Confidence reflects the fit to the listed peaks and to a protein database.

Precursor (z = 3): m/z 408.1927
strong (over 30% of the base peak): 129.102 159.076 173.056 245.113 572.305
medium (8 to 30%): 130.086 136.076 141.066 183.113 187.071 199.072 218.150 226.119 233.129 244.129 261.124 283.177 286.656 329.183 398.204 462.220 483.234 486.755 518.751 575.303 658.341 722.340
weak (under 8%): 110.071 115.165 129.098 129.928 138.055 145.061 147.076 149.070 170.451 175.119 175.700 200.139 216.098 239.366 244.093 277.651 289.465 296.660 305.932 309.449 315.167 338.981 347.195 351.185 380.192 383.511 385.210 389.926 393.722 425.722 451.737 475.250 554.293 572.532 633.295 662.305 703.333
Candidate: DAADKM[+15.9949]IDEAK (confidence 0.99)
Modifications: oxidation on M6
Mass error: +1.3 ppm
Share of listed intensity explained: 43%
Bonds covered: 8 of 10
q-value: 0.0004
Neutral mass: 1221.556 Da
Residues the ladder does not order: D1-A2, A10-K11
Identified fragments: 218.150 (y2); 347.195 (y3); 462.220 (y4); 575.303 (y5); 722.340 (y6); 425.722 (y7^2); 483.234 (y8^2); 518.751 (y9^2); 187.071 (b2); 129.102 (y1-H2O); 130.086 (y1-NH3); 200.139 (y2-H2O); 329.183 (y3-H2O); 658.341 (y6-CH4SO); 393.722 (y7-CH4SO^2); 486.755 (y9-CH4SO^2); 159.076 (a2); 315.167 (int ADK)

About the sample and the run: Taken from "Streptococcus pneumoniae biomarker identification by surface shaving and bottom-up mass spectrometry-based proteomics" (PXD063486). The biological material was derived from Streptococcus pneumoniae. Conditions of this sample: strain: CCUG 17113; material: intact cells (surface-shaved peptides); medium: Columbia agar with 5% horse blood; time: 18 h (stationary phase); extract: trypsin surface shaving; method: Orbitrap Fusion Lumos, DDA. Enzyme used for proteolysis: trypsin.